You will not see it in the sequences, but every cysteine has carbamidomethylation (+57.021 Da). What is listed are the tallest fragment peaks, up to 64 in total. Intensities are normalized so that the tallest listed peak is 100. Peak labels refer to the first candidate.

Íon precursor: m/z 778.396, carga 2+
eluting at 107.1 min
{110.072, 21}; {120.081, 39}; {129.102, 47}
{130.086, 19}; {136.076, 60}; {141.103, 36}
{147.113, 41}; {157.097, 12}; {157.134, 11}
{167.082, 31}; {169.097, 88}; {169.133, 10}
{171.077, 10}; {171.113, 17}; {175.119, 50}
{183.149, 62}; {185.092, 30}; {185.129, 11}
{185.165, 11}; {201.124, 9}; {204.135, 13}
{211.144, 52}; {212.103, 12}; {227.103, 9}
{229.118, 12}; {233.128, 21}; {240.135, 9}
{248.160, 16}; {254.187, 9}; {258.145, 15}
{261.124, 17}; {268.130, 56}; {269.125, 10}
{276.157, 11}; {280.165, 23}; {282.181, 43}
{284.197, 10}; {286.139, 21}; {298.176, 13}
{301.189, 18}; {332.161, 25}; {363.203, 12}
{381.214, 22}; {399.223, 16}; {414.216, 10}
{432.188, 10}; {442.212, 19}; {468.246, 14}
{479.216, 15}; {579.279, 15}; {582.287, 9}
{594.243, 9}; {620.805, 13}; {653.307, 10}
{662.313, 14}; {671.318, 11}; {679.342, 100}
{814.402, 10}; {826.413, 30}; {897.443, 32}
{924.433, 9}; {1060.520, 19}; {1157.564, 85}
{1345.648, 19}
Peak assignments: {"120.08": "F immonium", "129.10": "y1-H2O", "130.09": "y1-NH3", "136.08": "Y immonium", "147.11": "y1", "157.10": "internal-PS-CO", "167.08": "internal-PS-H2O", "183.15": "a2", "185.09": "internal-PS", "211.14": "b2", "212.10": "internal-PN", "233.13": "internal-PY-CO", "248.16": "y2", "261.12": "internal-PY", "268.13": "internal-PST-H2O", "269.13": "internal-PNG", "280.17": "b3-H2O", "286.14": "internal-PST", "298.18": "b3", "332.16": "internal-PYA", "381.21": "b4-H2O", "399.22": "b4", "432.19": "internal-PNGY", "468.25": "y4", "579.28": "y10^2", "582.29": "y5", "620.81": "y11-H2O^2", "662.31": "y6-NH3", "679.34": "y6", "826.41": "y7", "897.44": "y8", "1060.52": "y9", "1157.56": "y10", "1345.65": "y12"}
Peptide: LPSTPYAFPNGYTK
Estimated confidence: very strong, 99%
Mods: none
Calculated mass: 1554.7718 Da
Bond coverage: 11 of 13
From protein: Actin-related protein 4 (swsn-6, Q9N4N4)
Species: Caenorhabditis elegans
Precursor neutral mass: 1554.777 Da
Residues whose order the peaks leave open: L1-P2, G11-Y12

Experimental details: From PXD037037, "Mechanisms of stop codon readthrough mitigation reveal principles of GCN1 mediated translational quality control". The study's record names Caenorhabditis elegans and Homo sapiens. The sample was digested using trypsin. Spectra were recorded on Q Exactive HF using HCD fragmentation.